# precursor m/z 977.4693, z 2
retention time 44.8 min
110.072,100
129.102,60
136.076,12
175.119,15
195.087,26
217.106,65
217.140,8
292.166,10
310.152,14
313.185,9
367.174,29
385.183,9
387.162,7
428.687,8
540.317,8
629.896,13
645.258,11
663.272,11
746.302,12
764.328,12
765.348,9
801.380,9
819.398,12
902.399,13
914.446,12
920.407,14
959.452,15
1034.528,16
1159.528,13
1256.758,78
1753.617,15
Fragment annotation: {"y4": 385.183, "y6 +YD": 663.272, "y7 +T": 764.328, "y9 +GV": 920.407, "b2 +KY": 292.166, "b10": 1034.528, "y3-18": 310.152, "y4-18": 367.174, "y6-18": 645.258, "y7-18": 746.302, "y9-18": 902.399, "y12-18": 1159.528, "int GH": 195.087, "int SQGN": 387.162, "immonium H": 110.072, "immonium Y": 136.076}
ID: KYSQGNVSAVGVTYDGHTA
Confidence: probable
Other contenders: none found
PTMs: none
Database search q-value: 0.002
Observed mass: 1952.924 Da
Cleavage: one end was not made by the enzyme
Order taken from the database: K1-Y2, S3-V10, G11-V12, Y14-D15, G16-A19

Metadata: Protease used: trypsin. MS used: Q Exactive.